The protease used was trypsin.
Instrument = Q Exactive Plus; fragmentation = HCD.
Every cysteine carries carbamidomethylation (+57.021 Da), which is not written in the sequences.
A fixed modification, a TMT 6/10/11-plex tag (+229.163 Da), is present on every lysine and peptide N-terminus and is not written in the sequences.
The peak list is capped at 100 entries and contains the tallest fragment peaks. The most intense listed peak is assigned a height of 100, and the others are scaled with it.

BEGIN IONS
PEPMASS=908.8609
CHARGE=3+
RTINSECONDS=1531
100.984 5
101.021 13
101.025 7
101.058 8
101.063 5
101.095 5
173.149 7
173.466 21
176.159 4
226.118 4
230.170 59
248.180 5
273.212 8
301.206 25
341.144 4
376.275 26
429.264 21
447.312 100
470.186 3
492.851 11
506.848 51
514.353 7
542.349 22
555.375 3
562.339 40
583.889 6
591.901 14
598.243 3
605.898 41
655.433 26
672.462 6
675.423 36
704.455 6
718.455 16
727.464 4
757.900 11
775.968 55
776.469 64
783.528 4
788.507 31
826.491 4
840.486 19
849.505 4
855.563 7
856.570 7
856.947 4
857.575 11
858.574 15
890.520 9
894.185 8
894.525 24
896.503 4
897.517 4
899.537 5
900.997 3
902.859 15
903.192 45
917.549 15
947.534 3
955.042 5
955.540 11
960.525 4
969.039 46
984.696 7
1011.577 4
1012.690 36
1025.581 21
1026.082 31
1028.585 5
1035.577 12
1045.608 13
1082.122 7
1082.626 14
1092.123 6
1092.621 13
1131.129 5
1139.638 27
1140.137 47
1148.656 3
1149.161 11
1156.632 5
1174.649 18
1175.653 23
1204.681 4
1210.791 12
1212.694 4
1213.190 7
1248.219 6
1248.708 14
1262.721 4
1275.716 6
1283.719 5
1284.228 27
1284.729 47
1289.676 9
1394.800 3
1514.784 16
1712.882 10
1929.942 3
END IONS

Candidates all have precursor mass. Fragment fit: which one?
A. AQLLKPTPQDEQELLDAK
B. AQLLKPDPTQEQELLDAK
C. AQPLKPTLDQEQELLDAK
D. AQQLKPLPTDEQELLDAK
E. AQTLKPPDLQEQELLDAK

Option A, AQLLKPTPQDEQELLDAK. Matched b and y ions: 33 for A, 27 for B, 18 for C, 20 for D and 18 for E.

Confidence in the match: 99%
Peak labels:
y1: 376.275
y2: 447.312
y3: 562.339
y4: 675.423
y5: 788.507
y6: 917.549
y7: 1045.608
y8: 1174.649
y9: 1289.676
y11: 1514.784
y11++: 757.900
y13: 1712.882
y13++: 856.947
y14++: 1035.577
y15++: 1092.123
y16++: 1148.656
y17++: 1212.694
b1: 301.206
b2: 429.264
b3: 542.349
b4: 655.433
b5: 1012.690
b5++: 506.848
b6++: 555.375
b7: 1210.791
b7++: 605.898
b9++: 718.455
b10++: 775.968
b11++: 840.486
b13++: 969.039
b14++: 1025.581
b15++: 1082.122
b16++: 1139.638
y6-H2O: 899.537
y7-NH3: 1028.585
y8-H2O: 1156.632
y16-NH3++: 1140.137
b13-NH3++: 960.525
b16-NH3++: 1131.129
a1: 273.212
a3: 514.353
a5: 984.696
precursor-H2O+++: 902.859
precursor-NH3+++: 903.192
int PQ: 226.118
int PQD: 341.144
int PQDE: 470.186
int PQDEQ: 598.243
intact tag: 230.170
b10++ iso1: 776.469
b14++ iso1: 1026.082
b15++ iso1: 1082.626
y15++ iso1: 1092.621
y8 iso1: 1175.653
y17++ iso1: 1213.190